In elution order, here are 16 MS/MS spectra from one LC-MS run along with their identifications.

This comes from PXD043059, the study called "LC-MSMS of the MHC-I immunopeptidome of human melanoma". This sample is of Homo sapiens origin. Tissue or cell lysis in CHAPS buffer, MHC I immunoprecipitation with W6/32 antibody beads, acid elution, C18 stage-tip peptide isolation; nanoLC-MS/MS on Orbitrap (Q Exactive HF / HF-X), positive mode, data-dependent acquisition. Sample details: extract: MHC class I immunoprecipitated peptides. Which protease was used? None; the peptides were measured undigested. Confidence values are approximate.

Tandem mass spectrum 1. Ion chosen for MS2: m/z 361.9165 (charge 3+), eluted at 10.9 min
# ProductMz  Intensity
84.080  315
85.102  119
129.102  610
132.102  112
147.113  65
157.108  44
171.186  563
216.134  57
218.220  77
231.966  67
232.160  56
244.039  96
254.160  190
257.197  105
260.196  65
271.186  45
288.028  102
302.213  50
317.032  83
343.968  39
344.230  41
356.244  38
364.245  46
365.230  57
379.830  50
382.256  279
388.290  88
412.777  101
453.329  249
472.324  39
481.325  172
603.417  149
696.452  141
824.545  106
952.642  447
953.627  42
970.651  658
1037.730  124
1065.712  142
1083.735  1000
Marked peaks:
  1083.735 parent
  952.642 b8
  84.080 imm(K-NH3)
  382.256 b3
  453.329 a4
  254.160 b2
  481.325 b4
  603.417 y5
  696.452 b6
  132.102 y1
  824.545 b7
  412.777 b7++
  388.290 y3
  260.196 y2
  365.230 b3-NH3
  232.160 b4-H2O++
  302.213 y5++
  364.245 b3-H2O
  344.230 internal-SKK
  472.324 internal-SKKK
  356.244 parent-NH3+++
Candidate: RPKVSKKKL (0.99)
Precursor mass error: -1.0 ppm | Bond coverage: 6 of 8 | Taxon: Homo sapiens

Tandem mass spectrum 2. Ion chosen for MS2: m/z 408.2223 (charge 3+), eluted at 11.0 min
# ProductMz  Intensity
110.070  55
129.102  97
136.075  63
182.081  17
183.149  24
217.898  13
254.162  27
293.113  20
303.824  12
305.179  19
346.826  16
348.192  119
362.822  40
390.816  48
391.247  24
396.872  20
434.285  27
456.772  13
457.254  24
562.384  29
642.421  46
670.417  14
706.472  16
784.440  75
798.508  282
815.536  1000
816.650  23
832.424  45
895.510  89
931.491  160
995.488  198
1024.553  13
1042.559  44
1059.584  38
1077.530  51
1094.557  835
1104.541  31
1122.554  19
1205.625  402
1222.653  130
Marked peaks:
  1094.557 y8
  995.488 y7
  1222.653 parent
  895.510 b7-NH3
  136.075 imm(Y)
  1077.530 y8-NH3
  293.113 y2-H2O
  182.081 y1
  1024.553 b8-NH3
  456.772 b7++
Candidate: KVKRERDEY (0.99)
Precursor mass error: -1.2 ppm | Bond coverage: 4 of 8

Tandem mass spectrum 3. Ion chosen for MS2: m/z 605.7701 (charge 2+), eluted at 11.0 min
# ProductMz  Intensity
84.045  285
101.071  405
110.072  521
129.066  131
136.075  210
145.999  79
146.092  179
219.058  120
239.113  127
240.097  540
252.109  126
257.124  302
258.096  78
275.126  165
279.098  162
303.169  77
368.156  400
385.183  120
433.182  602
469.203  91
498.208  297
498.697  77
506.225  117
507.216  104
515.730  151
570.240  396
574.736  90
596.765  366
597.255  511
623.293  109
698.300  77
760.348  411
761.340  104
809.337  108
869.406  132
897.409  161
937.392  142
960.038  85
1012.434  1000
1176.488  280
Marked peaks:
  1012.434 b8-NH3
  433.182 y3
  240.097 b2-NH3
  110.072 imm(H)
  597.255 parent-NH3++
  760.348 b6-H2O
  101.071 a1
  368.156 b3-NH3
  570.240 y4
  596.765 parent-H2O++
  257.124 b2
  84.045 imm(Q-NH3)
  136.075 imm(Y)
  275.126 internal-HH
  279.098 y2-NH3
  897.409 b7-H2O
  937.392 y7-NH3
  239.113 b2-H2O
  252.109 internal-HN
  385.183 b3
  506.225 b8-H2O++
  623.293 b5-H2O
  809.337 y6-NH3
  469.203 y7-NH3++
  698.300 y5
Candidate: QQQQQHHNY (0.99)
Precursor mass error: -1.6 ppm | Bond coverage: 5 of 8 | Taxon: Homo sapiens

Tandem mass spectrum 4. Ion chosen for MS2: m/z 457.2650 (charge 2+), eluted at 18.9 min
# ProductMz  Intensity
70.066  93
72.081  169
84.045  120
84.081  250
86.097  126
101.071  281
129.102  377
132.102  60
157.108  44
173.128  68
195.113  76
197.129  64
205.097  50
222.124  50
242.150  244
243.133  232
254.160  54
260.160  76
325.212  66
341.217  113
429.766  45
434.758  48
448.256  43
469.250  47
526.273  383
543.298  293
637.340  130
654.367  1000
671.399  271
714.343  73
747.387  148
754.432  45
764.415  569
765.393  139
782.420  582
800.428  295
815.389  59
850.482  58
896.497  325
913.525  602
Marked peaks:
  654.367 b6
  913.525 parent
  782.420 b7
  764.415 b7-H2O
  526.273 b5
  101.071 imm(Q)
  84.081 imm(K-NH3)
  242.150 y2-H2O
  243.133 y2-NH3
  765.393 b7-NH3
  637.340 b6-NH3
  86.097 imm(L/I)
  84.045 imm(Q-NH3)
  70.066 imm(P)
  260.160 y2
  132.102 y1
  254.160 b2
  469.250 b4
  754.432 a7
  448.256 parent-H2O++
Candidate: RPNTGKQL (0.99)
Precursor mass error: +1.5 ppm | Bond coverage: 5 of 7 | Taxon: Homo sapiens

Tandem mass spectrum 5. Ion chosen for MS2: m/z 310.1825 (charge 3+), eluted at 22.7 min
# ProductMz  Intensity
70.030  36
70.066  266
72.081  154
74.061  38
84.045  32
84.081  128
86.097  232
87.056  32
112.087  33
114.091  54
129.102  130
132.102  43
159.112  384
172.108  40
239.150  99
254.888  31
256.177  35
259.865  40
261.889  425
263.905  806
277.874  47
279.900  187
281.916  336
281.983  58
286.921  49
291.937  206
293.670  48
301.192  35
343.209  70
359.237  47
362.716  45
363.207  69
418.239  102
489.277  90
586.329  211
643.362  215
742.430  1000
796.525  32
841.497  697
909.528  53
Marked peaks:
  742.430 y7
  841.497 y8
  159.112 a2
  70.066 imm(P)
  586.329 y6
  72.081 imm(V)
  418.239 y4
  489.277 y5
  343.209 b3
  363.207 y7-NH3++
  293.670 y6++
  362.716 y7-H2O++
  172.108 b3++
  256.177 internal-VR
  112.087 imm(R-NH3)
Candidate: SVRPASRGV (0.99)
Precursor mass error: +0.7 ppm | Bond coverage: 5 of 8 | Taxon: Homo sapiens

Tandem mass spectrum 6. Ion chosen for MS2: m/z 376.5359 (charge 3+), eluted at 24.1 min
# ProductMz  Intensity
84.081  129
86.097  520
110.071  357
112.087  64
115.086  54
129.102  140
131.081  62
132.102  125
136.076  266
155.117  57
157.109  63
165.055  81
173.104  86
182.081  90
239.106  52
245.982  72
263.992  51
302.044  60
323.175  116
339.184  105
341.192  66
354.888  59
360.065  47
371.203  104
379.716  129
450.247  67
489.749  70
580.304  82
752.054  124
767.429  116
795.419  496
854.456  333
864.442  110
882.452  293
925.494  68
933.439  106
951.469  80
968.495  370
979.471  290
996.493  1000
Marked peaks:
  996.493 b9
  86.097 imm(L/I)
  795.419 b7
  968.495 a9
  854.456 a8
  882.452 b8
  979.471 b9-NH3
  132.102 y1
  767.429 a7
  864.442 b8-H2O
  489.749 b9-H2O++
  341.192 b3
  112.087 imm(R-NH3)
Candidate: RPSRPSNSNI (0.90)
Precursor mass error: +1.4 ppm | Bond coverage: 4 of 9 | Taxon: Homo sapiens

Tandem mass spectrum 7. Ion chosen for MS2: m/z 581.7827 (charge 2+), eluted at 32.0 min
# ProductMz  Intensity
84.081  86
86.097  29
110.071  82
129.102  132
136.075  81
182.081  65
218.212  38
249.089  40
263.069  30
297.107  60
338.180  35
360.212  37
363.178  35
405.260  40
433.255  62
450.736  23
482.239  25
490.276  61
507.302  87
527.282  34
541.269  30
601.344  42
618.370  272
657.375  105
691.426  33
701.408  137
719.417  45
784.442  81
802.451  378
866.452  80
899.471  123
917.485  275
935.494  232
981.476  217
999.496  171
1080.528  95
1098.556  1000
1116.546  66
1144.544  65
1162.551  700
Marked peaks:
  1162.551 parent
  802.451 b7-CH4SO
  917.485 b8-CH4SO
  618.370 b5
  981.476 b8
  701.408 b6-H2O
  84.081 imm(K-NH3)
  136.075 imm(Y)
  866.452 b7
  182.081 y1
  433.255 b3
  490.276 b4
  297.107 y2
  719.417 b6
  601.344 b5-NH3
  405.260 a3
  360.212 b6++
  691.426 a6
  86.097 imm(L/I)
  482.239 b8-H2O++
Candidate: RYIGKTM[+15.9949]DY (0.99)
Precursor mass error: +1.7 ppm | Bond coverage: 6 of 8 | Taxon: Homo sapiens

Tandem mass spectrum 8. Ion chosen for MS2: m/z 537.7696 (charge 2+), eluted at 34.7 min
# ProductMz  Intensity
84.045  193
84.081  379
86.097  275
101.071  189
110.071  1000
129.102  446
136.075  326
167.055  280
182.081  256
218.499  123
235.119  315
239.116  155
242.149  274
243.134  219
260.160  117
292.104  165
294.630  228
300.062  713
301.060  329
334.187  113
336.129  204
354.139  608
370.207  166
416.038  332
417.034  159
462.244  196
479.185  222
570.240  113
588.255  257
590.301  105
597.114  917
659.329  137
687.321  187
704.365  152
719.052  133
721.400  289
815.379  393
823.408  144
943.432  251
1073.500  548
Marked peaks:
  110.071 imm(H)
  354.139 b3
  815.379 b7
  721.400 y6
  86.097 imm(L/I)
  242.149 y2-H2O
  588.255 b5
  943.432 b8
  294.630 b5++
  243.134 y2-NH3
  336.129 b3-H2O
  462.244 internal-PHVQ
  84.045 imm(Q-NH3)
  101.071 imm(Q)
  687.321 b6
  370.207 y3-H2O
  239.116 b2
  704.365 y6-NH3
  659.329 a6
  260.160 y2
  334.187 internal-PHV
  570.240 b5-H2O
  590.301 internal-PHVQQ
Candidate: HTDPHVQQI (0.99)
Precursor mass error: -0.7 ppm | Bond coverage: 6 of 8 | Taxon: Homo sapiens

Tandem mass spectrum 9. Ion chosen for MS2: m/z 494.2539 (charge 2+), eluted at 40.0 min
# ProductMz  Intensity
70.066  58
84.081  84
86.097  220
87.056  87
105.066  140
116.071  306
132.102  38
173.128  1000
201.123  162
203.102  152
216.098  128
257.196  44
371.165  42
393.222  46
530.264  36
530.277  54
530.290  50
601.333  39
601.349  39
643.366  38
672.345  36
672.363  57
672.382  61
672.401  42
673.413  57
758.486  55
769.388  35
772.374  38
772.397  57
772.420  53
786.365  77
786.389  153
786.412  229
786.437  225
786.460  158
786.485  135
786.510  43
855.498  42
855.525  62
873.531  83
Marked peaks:
  86.097 imm(L/I)
  216.098 b2
  530.277 y4
  772.420 y6
  393.222 y3
  643.366 y5
Candidate: SQEIHARF (0.90)
Precursor mass error: -0.1 ppm | Bond coverage: 4 of 7 | Taxon: Homo sapiens

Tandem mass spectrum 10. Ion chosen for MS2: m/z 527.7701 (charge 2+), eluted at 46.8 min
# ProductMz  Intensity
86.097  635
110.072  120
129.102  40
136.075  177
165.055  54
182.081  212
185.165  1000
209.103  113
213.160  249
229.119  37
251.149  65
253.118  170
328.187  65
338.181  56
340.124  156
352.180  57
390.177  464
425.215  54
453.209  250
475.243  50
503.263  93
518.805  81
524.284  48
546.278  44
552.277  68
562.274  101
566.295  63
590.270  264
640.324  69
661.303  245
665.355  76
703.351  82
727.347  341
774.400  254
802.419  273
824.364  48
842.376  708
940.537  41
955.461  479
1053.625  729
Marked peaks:
  185.165 a2
  842.376 y7
  86.097 imm(L/I)
  955.461 y8
  390.177 y3
  727.347 y6
  802.419 b7
  453.209 internal-LDSH
  213.160 b2
  182.081 y1
  136.075 imm(Y)
  253.118 y2
  340.124 internal-DSH
  110.072 imm(H)
  209.103 internal-HA
  503.263 y4
  665.355 b6
  640.324 y5
  552.277 b5
  251.149 internal-HI
  328.187 b3
  338.181 internal-SHI
  475.243 internal-SHIH
  824.364 y7-H2O
  524.284 a5
  229.119 internal-LD
Candidate: VLDSHIHAY (0.99)
Precursor mass error: +1.2 ppm | Bond coverage: 8 of 8 | Taxon: Homo sapiens

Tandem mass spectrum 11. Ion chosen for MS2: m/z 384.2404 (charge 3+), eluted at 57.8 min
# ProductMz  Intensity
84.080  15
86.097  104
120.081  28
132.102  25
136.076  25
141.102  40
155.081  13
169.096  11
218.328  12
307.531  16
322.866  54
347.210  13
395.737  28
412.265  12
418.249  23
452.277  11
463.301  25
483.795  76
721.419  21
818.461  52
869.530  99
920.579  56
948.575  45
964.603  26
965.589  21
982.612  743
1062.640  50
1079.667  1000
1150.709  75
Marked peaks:
  1079.667 y10
  982.612 y9
  86.097 imm(L/I)
  1150.709 parent
  1062.640 y10-NH3
  141.102 a2
  964.603 y9-H2O
  132.102 y1
  463.301 y8++
  965.589 y9-NH3
  155.081 internal-PG
  169.096 b2
Candidate: APGSARRPLLL (0.90)
Precursor mass error: +1.0 ppm | Bond coverage: 4 of 10 | Taxon: Homo sapiens

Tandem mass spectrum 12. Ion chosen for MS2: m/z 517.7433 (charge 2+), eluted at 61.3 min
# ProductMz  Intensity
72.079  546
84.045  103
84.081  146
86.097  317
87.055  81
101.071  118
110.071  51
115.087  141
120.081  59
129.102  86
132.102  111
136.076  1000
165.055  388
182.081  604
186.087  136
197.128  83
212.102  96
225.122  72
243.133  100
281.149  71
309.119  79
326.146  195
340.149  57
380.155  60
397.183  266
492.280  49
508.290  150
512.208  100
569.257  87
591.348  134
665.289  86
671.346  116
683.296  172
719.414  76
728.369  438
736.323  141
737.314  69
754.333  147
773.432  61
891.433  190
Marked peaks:
  136.076 imm(Y)
  182.081 y1
  72.079 imm(V)
  86.097 imm(L/I)
  397.183 internal-PNNA
  326.146 internal-PNN
  683.296 b6
  754.333 b7
  736.323 b7-H2O
  186.087 internal-NA
  84.045 imm(E-H2O)
  243.133 b2
  212.102 internal-PN
  569.257 b5
  665.289 b6-H2O
  87.055 imm(N)
  225.122 b2-H2O
  281.149 y2
  737.314 b7-NH3
  340.149 b3-H2O
Candidate: ELDPNNAVY (0.99)
Precursor mass error: +0.4 ppm | Bond coverage: 5 of 8 | Taxon: Homo sapiens

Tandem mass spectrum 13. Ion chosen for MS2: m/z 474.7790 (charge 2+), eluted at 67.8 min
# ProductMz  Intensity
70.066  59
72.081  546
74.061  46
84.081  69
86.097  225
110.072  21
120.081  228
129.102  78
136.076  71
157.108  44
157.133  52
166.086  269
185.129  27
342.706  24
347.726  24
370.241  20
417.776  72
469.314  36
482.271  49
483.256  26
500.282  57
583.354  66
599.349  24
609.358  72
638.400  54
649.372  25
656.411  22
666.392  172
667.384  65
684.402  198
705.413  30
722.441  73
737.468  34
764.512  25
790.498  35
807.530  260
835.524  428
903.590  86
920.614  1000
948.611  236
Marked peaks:
  72.081 imm(V)
  166.086 y1
  120.081 imm(F)
  86.097 imm(L/I)
  684.402 b7
  666.392 b7-H2O
  84.081 imm(K-NH3)
  583.354 b6
  667.384 b7-NH3
  157.133 a2
  74.061 imm(T)
  469.314 b5
  185.129 b2
  342.706 b7++
  656.411 a7
  370.241 b4
Candidate: ALKGVNTVF (0.99)
Precursor mass error: -0.6 ppm | Bond coverage: 6 of 8 | Taxon: Homo sapiens

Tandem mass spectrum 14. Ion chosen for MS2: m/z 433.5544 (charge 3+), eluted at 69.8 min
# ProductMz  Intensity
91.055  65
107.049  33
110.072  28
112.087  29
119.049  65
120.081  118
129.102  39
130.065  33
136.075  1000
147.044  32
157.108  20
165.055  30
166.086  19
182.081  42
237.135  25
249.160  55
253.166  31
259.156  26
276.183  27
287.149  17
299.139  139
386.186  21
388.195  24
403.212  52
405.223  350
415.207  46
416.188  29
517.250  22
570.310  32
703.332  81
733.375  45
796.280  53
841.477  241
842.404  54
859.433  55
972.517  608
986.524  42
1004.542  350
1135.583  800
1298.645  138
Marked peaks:
  136.075 imm(Y)
  1135.583 y8
  972.517 y7
  299.139 a2
  1298.645 parent
  703.332 y5
  859.433 y6
  842.404 y6-NH3
  403.212 y3
  570.310 internal-IRWN
  112.087 imm(R-NH3)
  517.250 y4
  386.186 y3-NH3
  287.149 y6+++
Candidate: YYIRWNPRM (0.99)
Precursor mass error: +1.8 ppm | Bond coverage: 6 of 8 | Taxon: Homo sapiens

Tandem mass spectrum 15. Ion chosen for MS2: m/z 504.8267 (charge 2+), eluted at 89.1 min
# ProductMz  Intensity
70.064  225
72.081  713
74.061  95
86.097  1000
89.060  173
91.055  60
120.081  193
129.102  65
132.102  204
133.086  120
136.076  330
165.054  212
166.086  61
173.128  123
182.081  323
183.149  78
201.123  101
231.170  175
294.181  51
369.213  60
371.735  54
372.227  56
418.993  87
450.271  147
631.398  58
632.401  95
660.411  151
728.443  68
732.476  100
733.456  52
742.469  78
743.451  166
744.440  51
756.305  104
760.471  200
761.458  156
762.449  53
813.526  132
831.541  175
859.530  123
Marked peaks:
  86.097 imm(L/I)
  72.081 imm(V)
  70.064 imm(P)
  132.102 y1
  760.471 b8-H2O
  231.170 y2
  761.458 b8-NH3
  450.271 b5
  859.530 b9-H2O
  173.128 internal-VT-CO
  201.123 internal-VT
  74.061 imm(T)
  294.181 b3
Candidate: PVPVGVTKVI (0.90)
Precursor mass error: +0.9 ppm | Bond coverage: 4 of 9 | Taxon: Homo sapiens

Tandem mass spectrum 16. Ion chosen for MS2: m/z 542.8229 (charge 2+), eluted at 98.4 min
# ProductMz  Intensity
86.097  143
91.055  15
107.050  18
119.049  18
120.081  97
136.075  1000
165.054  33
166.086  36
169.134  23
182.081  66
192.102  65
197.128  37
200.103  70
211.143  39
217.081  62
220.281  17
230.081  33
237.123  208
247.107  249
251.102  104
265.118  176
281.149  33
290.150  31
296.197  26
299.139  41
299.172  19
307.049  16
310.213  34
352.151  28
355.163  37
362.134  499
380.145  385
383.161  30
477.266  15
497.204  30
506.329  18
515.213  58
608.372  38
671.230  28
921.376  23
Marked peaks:
  136.075 imm(Y)
  86.097 imm(L/I)
  200.103 b2
  182.081 y1
  608.372 b6
  310.213 internal-VPI
  281.149 y2
  296.197 internal-VPV
  299.172 b3
  506.329 internal-PIVPV
  477.266 y4
Candidate: AQVPIVPVVY (0.99)
Precursor mass error: -1.5 ppm | Bond coverage: 5 of 9 | Taxon: Homo sapiens